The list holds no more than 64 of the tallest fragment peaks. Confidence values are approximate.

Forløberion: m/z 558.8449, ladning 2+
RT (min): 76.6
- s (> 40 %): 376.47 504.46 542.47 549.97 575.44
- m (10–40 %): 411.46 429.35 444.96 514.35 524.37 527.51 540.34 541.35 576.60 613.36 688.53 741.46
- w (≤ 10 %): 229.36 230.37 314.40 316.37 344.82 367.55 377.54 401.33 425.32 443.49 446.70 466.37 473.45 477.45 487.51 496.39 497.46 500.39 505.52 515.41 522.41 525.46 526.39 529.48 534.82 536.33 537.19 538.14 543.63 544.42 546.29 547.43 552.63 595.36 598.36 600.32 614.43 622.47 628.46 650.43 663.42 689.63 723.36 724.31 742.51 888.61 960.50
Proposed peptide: VESLIAQK[TMT6plex]
ID confidence: near certain, 99%
Could also be: none
PTMs: a TMT 6/10/11-plex tag on K8
Elemental formula: C47[13C]4H90N11[15N]O15
Theoretical neutral mass: 1115.6753 Da
Precursor mass error: -0.1 ppm
Bonds covered: 6 of 7
Neutral mass: 1115.675 Da
Residues whose order the peaks leave open: V1-E2
Peak assignments: 575.44 = y3+ | 549.97 = parent-H2O++ | 504.46 = y2+ | 542.47 = b5+ | 376.47 = y1+ | 688.53 = y4+ | 444.96 = y6++ | 613.36 = b6+ | 524.37 = b5-H2O+ | 576.60 = y3+ M+1 | 741.46 = b7+ | 429.35 = b4+ | 505.52 = y2+ M+1 | 595.36 = b6-H2O+ | 543.63 = b5+ M+1 | 614.43 = b6+ M+1 | 525.46 = b5-H2O+ M+1 | 377.54 = y1+ M+1 | 888.61 = y6+ | 344.82 = y4++ | 689.63 = y4+ M+1 | 742.51 = b7+ M+1 | 316.37 = b3+

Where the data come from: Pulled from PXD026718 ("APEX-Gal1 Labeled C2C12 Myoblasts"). This sample is of Mus musculus origin. Conditions of this sample: strain: C2C12; material: myoblast cells; treatment: APEX-galectin-1 proximity labeling; extract: streptavidin enrichment of biotinylated proteins. Digestion was done with trypsin. Run on Orbitrap Fusion, fragmented with CID. Expect fragment mass errors of up to 0.5 m/z.